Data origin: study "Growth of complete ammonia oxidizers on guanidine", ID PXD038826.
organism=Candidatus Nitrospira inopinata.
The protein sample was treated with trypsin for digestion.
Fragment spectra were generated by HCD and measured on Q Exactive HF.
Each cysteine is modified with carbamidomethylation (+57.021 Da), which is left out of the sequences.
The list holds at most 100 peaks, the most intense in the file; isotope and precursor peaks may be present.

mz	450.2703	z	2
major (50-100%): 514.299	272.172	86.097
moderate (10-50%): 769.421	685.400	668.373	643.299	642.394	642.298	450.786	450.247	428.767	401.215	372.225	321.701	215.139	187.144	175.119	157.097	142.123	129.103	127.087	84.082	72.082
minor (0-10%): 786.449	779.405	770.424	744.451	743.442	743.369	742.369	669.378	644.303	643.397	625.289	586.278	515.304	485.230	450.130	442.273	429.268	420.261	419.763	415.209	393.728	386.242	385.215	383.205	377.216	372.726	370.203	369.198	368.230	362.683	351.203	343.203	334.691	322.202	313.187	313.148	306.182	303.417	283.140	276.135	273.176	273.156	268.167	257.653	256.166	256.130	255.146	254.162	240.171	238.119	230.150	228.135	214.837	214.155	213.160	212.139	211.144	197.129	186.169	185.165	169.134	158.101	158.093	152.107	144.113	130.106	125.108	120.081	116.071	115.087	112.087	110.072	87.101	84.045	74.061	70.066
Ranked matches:
#1 LTK[Carbamyl]IEPR [0.90]
PTMs: carbamylation on K3
Error: +2.7 ppm
Intensity explained: 50%
Cleavages seen: 6 of 6
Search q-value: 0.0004
Organism: Candidatus Nitrospira
Precursor neutral mass: 898.526 Da
Residues the ladder does not order: none
Interpreted peaks: imm. P at 70.066, imm. T at 74.061, imm. E-H2O at 84.045, imm. L/I at 86.097, imm. L/I M+1 at 87.101, imm. R-NH3 at 112.087, y1-NH3 at 158.093, y1 at 175.119, a2 at 187.144, b2-H2O at 197.129, b2 at 215.139, y2-H2O at 254.162, y2-NH3 at 255.146, y4++ at 257.653, y2 at 272.172, int(TK[Carbamyl]) at 273.156, y2 M+1 at 273.176, y5-NH3++ at 334.691, y5++ at 343.203, b3-H2O at 368.230, y3-H2O at 383.205, y6-NH3++ at 385.215, b3 at 386.242, y6++ at 393.728, y3 at 401.215, y4 at 514.299, y4 M+1 at 515.304, y5-NH3 at 668.373, y5-NH3 M+1 at 669.378, y5 at 685.400, y6-NH3 at 769.421, y6-NH3 M+1 at 770.424, y6 at 786.449